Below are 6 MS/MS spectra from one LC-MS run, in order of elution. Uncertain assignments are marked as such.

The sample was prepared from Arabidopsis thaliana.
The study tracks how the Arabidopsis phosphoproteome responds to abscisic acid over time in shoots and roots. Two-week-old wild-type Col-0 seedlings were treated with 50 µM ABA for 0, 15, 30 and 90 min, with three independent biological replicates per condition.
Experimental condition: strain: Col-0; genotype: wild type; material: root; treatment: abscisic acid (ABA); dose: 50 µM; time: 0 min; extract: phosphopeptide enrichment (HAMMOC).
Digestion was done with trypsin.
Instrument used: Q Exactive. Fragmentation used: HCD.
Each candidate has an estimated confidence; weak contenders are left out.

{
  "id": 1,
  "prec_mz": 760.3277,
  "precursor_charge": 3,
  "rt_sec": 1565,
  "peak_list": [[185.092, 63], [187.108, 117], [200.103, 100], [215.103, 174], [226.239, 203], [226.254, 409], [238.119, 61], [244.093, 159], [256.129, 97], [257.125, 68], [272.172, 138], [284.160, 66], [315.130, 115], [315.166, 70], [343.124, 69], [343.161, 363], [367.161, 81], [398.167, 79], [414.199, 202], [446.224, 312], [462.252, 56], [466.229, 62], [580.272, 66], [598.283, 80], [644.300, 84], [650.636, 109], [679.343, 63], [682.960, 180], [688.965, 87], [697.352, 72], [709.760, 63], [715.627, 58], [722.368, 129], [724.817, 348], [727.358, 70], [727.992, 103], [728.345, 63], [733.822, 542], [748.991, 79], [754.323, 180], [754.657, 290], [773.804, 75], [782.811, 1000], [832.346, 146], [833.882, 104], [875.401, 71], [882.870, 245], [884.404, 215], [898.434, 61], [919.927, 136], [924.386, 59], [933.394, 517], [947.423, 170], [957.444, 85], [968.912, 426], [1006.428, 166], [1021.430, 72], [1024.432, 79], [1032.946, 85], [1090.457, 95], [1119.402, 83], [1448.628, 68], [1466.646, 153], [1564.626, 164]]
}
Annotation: 185.092 is PS internal | 187.108 is a2 | 200.103 is QA internal | 215.103 is b2 | 244.093 is DQ internal | 315.130 is DQA internal | 315.166 is a3 | 343.161 is b3 | 414.199 is b4 | 446.224 is y4 | 598.283 is b6-H2O | 688.965 is y18 3+ | 697.352 is b7-H2O | 733.822 is y13-H3PO4 2+ | 754.323 is precursor-H2O 3+ | 754.657 is precursor-NH3 3+ | 773.804 is y13-H2O 2+ | 782.811 is y13 2+ | 832.346 is y14 2+ | 833.882 is y15-H3PO4 2+ | 882.870 is y15 2+ | 884.404 is y16-H3PO4 2+ | 919.927 is y17-H3PO4 2+ | 924.386 is y16-H2O 2+ | 933.394 is y16 2+ | 968.912 is y17 2+ | 1024.432 is y18-NH3 2+ | 1032.946 is y18 2+ | 1090.457 is y19 2+ | 1466.646 is y13-H3PO4 | 1564.626 is y13
Proposed sequence: VDQATTVPEDESS(+79.97)EHKPSDK, 50%; alternatively VDQATTVPEDES(+79.97)SEHKPSDK, 40%

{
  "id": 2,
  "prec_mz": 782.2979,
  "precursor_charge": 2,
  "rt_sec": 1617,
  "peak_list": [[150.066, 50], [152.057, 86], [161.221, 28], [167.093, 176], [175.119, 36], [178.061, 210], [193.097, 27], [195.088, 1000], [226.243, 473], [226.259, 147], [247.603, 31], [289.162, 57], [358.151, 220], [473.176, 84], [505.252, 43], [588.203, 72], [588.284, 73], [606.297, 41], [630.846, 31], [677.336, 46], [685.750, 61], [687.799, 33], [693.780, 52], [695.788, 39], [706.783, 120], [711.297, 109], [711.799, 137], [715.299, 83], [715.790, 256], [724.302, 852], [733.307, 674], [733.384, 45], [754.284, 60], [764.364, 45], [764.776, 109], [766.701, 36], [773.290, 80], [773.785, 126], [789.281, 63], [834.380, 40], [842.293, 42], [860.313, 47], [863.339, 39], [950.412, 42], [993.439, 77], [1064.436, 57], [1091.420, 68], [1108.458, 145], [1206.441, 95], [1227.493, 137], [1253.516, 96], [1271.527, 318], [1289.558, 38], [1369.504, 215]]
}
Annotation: 167.093 is a2 | 175.119 is y1 | 195.088 is b2 | 289.162 is y2 | 358.151 is b3 | 473.176 is b4 | 505.252 is y4-H3PO4 | 588.203 is b5 | 606.297 is y5-H3PO4 | 677.336 is y6-H3PO4 | 733.307 is precursor-H3PO4 2+ | 764.364 is y7-H3PO4 | 773.290 is precursor-H2O 2+ | 773.785 is precursor-NH3 2+ | 789.281 is b7 | 860.313 is b8 | 993.439 is y9-H3PO4 | 1091.420 is y9 | 1108.458 is y10-H3PO4 | 1206.441 is y10 | 1271.527 is y11-H3PO4 | 1369.504 is y11
Proposed sequence: GHYDDNSATS(+79.97)FNR, 90%; alternatively GHYDDNSAT(+79.97)SFNR, 5%
Error: +1.6 ppm; Order not fixed by the main ion series: G1-H2, N6-S7, T9-F11

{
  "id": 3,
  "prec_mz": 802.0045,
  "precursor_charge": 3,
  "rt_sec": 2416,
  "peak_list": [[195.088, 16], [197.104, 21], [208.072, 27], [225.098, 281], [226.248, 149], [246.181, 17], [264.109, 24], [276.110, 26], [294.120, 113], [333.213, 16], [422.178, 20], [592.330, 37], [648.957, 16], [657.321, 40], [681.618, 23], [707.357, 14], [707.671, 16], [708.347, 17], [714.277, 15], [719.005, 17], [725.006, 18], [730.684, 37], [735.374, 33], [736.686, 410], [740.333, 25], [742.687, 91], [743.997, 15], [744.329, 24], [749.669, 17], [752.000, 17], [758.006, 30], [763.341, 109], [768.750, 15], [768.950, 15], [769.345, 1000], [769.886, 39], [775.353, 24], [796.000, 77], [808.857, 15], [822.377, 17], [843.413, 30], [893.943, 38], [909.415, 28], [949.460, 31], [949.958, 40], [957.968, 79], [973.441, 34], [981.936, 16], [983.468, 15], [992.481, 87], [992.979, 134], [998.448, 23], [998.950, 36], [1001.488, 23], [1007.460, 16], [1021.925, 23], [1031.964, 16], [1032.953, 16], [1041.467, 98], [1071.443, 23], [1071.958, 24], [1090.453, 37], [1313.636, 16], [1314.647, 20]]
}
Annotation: 195.088 is GH internal | 197.104 is a2 | 225.098 is b2 | 246.181 is y2 | 294.120 is b3-H3PO4 | 333.213 is y3 | 422.178 is b4-H3PO4 | 592.330 is y6 | 657.321 is y13 2+ | 707.357 is y7 | 735.374 is y14 2+ | 769.345 is precursor-H3PO4 3+ | 769.886 is y15-H3PO4 2+ | 796.000 is precursor-H2O 3+ | 822.377 is y8 | 843.413 is y16-H3PO4 2+ | 893.943 is y17-H3PO4 2+ | 909.415 is y9 | 957.968 is y18-H3PO4 2+ | 998.448 is y18-NH3 2+ | 998.950 is y18-NH3 2+ isotope | 1041.467 is y19-H3PO4 2+ | 1090.453 is y19 2+ | 1313.636 is y13 | 1314.647 is y13 isotope
Proposed sequence: SHS(+79.97)QTFS(+79.97)RPLGHSDDTSASVK, 95%
Error: +1.0 ppm; Order not fixed by the main ion series: S1-H2, S3-S7, P9-H12, T16-A18, V20-K21

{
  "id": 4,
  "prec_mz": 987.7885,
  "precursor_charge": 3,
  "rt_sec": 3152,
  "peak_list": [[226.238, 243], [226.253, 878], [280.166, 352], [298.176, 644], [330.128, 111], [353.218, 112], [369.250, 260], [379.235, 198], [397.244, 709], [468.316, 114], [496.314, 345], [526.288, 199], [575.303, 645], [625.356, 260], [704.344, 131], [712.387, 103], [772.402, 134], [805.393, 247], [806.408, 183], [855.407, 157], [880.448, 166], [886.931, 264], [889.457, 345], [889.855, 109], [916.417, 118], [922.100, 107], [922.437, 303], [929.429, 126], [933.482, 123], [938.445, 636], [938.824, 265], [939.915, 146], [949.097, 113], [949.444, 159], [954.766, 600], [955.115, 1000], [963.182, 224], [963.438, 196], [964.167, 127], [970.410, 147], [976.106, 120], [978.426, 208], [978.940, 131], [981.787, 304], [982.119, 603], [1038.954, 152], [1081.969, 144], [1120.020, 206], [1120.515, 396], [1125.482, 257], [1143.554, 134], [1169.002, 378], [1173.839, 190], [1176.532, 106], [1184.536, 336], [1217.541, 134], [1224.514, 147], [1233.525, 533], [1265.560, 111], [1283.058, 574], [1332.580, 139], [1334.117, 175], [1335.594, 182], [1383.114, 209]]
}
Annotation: 280.166 is b3-H2O | 298.176 is b3 | 369.250 is a4 | 379.235 is b4-H2O | 397.244 is b4 | 468.316 is a5 | 496.314 is b5 | 526.288 is PTVVE internal | 575.303 is y5 | 625.356 is b6 | 704.344 is y6 | 712.387 is b7 | 805.393 is y7 | 933.482 is y8 | 954.766 is y27 3+ | 981.787 is precursor-H2O 3+ | 982.119 is precursor-NH3 3+ | 1081.969 is y20 2+ | 1120.020 is y22-H3PO4 2+ | 1120.515 is y22-H3PO4 2+ isotope | 1125.482 is y21 2+ | 1143.554 is b12-H2O | 1169.002 is y22 2+ | 1184.536 is y23-H3PO4 2+ | 1224.514 is y23-H2O 2+ | 1233.525 is y23 2+ | 1283.058 is y24 2+ | 1332.580 is y25 2+ | 1334.117 is y26-H3PO4 2+ | 1383.114 is y26 2+
Proposed sequence: VPTVVESSSSSTVEASNS(+79.97)AEKTEPTTEK, 35%; alternatively VPTVVESSSSSTVEAS(+79.97)NSAEKTEPTTEK, 30%; alternatively VPTVVESSSSS(+79.97)TVEASNSAEKTEPTTEK, 5%; alternatively VPTVVESSS(+79.97)SSTVEASNSAEKTEPTTEK, 5%

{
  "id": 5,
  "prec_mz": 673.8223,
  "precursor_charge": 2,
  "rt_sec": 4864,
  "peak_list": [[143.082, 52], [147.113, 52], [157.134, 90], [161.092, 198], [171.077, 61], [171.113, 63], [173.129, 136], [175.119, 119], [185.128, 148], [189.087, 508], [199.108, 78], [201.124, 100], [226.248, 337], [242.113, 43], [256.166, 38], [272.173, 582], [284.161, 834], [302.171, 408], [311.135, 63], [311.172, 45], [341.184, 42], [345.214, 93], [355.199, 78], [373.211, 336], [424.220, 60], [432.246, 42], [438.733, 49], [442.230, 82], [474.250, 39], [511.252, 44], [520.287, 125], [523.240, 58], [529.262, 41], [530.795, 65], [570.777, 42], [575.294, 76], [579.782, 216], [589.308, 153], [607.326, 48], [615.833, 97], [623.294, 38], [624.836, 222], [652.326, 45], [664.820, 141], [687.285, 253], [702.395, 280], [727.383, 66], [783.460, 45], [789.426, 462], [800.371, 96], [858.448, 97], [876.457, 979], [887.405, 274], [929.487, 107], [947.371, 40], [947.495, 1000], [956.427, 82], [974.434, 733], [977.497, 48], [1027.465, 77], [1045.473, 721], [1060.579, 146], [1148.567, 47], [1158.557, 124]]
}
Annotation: 157.134 is IA-CO internal | 161.092 is a2 | 171.077 is b2-H2O | 171.113 is TP-CO internal | 173.129 is SI-CO internal | 175.119 is y1 | 185.128 is IA internal | 189.087 is b2 | 199.108 is TP internal | 201.124 is SI internal | 272.173 is y2 | 284.161 is b3-H2O | 302.171 is b3 | 345.214 is a4 | 355.199 is b4-H2O | 373.211 is b4 | 438.733 is y8-H3PO4 2+ | 442.230 is b5-H2O | 474.250 is y9-H3PO4 2+ | 520.287 is y4 | 523.240 is y9 2+ | 529.262 is b6-H2O | 530.795 is y10-H3PO4 2+ | 570.777 is y10-H2O 2+ | 579.782 is y10 2+ | 589.308 is y5-H3PO4 | 623.294 is y11 2+ | 624.836 is precursor-H3PO4 2+ | 664.820 is precursor-H2O 2+ | 687.285 is y5 | 702.395 is y6-H3PO4 | 789.426 is y7-H3PO4 | 800.371 is y6 | 887.405 is y7 | 947.495 is y9-H3PO4 | 974.434 is b9 | 977.497 is b10-H3PO4 | 1027.465 is y9-H2O | 1045.473 is y9 | 1060.579 is y10-H3PO4 | 1158.557 is y10
Proposed sequence: TSIASSLS(+79.97)FTPR, 85%; alternatively TSIASSLSFT(+79.97)PR, 15%
Error: +1.6 ppm; Order not fixed by the main ion series: none

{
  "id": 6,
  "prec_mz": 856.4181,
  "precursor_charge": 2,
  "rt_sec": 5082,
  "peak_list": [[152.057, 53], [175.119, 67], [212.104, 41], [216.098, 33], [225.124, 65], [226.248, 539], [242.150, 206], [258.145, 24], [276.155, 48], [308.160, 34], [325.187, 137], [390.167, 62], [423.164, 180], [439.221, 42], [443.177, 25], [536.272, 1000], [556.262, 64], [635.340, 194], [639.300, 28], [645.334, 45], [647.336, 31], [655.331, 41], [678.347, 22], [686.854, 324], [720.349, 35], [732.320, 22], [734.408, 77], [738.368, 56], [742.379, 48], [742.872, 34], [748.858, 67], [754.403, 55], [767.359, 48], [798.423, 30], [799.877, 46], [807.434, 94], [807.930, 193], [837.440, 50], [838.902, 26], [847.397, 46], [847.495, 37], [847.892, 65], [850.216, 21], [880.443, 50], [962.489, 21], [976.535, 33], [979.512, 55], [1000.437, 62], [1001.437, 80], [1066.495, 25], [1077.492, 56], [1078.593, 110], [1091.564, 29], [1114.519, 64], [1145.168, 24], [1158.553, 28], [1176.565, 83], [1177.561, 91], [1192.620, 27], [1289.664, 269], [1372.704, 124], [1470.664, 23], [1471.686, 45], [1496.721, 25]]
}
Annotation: 225.124 is b2-NH3 | 242.150 is b2 | 258.145 is y2-H2O | 276.155 is y2 | 325.187 is b3-H3PO4 | 390.167 is PYE internal | 423.164 is b3 | 439.221 is y3 | 443.177 is PTDE internal | 536.272 is y4 | 556.262 is PTDEI internal | 635.340 is y5 | 645.334 is y11 2+ | 655.331 is PTDEIV internal | 686.854 is y12-H3PO4 2+ | 734.408 is y6 | 767.359 is b7-H3PO4 | 799.877 is y13 2+ | 847.495 is y7 | 847.892 is precursor-NH3 2+ | 880.443 is b8-H3PO4 | 976.535 is y8 | 979.512 is b9-H3PO4 | 1077.492 is b9 | 1091.564 is y9 | 1158.553 is b10-H2O | 1176.565 is b10 | 1177.561 is b10 isotope | 1192.620 is y10 | 1289.664 is y11 | 1372.704 is y12-H3PO4 | 1470.664 is y12
Proposed sequence: IQT(+79.97)PTDEIVVPYEK, 99%
Error: +5.8 ppm; Order not fixed by the main ion series: E13-K14